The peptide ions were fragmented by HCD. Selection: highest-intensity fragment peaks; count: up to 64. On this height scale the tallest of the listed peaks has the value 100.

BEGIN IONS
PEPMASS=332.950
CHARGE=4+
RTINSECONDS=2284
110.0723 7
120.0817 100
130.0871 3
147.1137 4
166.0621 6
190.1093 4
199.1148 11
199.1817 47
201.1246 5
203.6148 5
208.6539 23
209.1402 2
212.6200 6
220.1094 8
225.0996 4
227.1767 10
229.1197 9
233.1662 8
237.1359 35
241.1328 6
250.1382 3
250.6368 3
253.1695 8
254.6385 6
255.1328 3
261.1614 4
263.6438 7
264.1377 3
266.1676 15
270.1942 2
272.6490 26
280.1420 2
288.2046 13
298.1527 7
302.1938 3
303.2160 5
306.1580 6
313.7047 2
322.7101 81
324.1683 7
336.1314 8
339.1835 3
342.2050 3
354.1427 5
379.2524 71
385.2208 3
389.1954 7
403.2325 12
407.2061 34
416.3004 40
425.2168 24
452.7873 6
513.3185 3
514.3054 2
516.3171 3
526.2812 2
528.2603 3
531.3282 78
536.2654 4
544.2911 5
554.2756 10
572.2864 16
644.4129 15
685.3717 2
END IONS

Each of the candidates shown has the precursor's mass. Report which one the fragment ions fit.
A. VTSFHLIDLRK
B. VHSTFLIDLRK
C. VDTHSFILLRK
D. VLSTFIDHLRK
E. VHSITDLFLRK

The answer is B. The number of matched b and y ions is 13 for A, 17 for B, 4 for C, 5 for D and 6 for E.

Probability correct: 99%
Interpreted peaks: 147.1137 (y1), 303.2160 (y2), 416.3004 (y3), 208.6539 (y3 2+), 531.3282 (y4), 266.1676 (y4 2+), 644.4129 (y5), 322.7101 (y5 2+), 379.2524 (y6 2+), 253.1695 (y6 3+), 452.7873 (y7 2+), 302.1938 (y7 3+), 237.1359 (b2), 324.1683 (b3), 425.2168 (b4), 572.2864 (b5), 685.3717 (b6), 130.0871 (y1-NH3), 513.3185 (y4-H2O), 514.3054 (y4-NH3), 313.7047 (y5-H2O 2+), 306.1580 (b3-H2O), 407.2061 (b4-H2O), 554.2756 (b5-H2O), 209.1402 (a2), 544.2911 (a5), 199.1817 (int. LI-CO), 201.1246 (int. ID-CO), 225.0996 (int. HS), 227.1767 (int. LI), 229.1197 (int. ID), 233.1662 (int. FL-CO), 261.1614 (int. FL), 270.1942 (int. LR), 342.2050 (int. LID), 385.2208 (int. DLR), 110.0723 (imm H), 120.0817 (imm F)